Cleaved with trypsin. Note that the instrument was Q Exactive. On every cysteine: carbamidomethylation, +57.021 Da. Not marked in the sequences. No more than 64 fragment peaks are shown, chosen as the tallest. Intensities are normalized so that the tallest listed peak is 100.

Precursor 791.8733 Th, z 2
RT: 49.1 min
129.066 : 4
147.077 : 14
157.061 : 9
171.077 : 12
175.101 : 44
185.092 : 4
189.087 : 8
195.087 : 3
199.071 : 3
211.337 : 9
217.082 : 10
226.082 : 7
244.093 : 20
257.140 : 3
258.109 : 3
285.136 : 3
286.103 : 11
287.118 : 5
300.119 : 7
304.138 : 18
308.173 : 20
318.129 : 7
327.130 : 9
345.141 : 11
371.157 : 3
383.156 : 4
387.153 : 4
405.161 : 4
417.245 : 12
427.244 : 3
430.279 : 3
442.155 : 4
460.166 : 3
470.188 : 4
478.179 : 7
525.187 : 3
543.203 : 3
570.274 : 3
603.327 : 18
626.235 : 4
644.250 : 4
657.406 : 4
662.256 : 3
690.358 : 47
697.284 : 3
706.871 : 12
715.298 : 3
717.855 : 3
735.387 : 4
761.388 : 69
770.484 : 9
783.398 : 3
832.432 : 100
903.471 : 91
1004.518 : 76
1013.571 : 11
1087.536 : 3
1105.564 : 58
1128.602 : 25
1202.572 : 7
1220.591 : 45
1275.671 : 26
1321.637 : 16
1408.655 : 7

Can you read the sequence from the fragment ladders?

For the precursor at m/z 791.8733 in charge state 2+, the neutral mass is 1581.732 Da.

y ladder as read from the C-terminus, with water plus a proton (19.018) as the base:
y? 417.245: +398.227 = a gap, left open
y? 603.327: +186.082 = W
y? 690.358: +87.031 = S
y? 761.388: +71.030 = A
y? 832.432: +71.044 = A
y? 903.471: +71.039 = A
y? 1004.518: +101.047 = T
y? 1105.564: +101.046 = T
y? 1220.591: +115.027 = D
y? 1321.637: +101.046 = T
From the last y ion to the intact peptide (MH+): 261.10 = a gap that may be F + N (this step gives no order)

The steps fix (261.10 Da)TDTTAAASW(398.227 Da), where a mass stands for residues that they leave open.

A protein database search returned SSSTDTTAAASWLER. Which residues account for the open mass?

261.10: SSS, 261.096 by calculation
398.227: LER, 398.228 by calculation
Total: 1581.727 Da calculated, 1581.732 Da from the precursor.

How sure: confident
Ion assignments: 147.077 -> a2, 157.061 -> b2-H2O, 171.077 -> int ST-H2O, 189.087 -> int ST, 199.071 -> int TD-H2O, 217.082 -> int TD, 244.093 -> b3-H2O, 300.119 -> int TDT-H2O, 318.129 -> int TDT, 345.141 -> b4-H2O, 405.161 -> int STDT, 417.245 -> y3, 460.166 -> b5-H2O, 478.179 -> b5, 603.327 -> y4, 662.256 -> b7-H2O, 690.358 -> y5, 761.388 -> y6, 832.432 -> y7, 903.471 -> y8, 1004.518 -> y9, 1105.564 -> y10, 1202.572 -> y11-H2O, 1220.591 -> y11, 1321.637 -> y12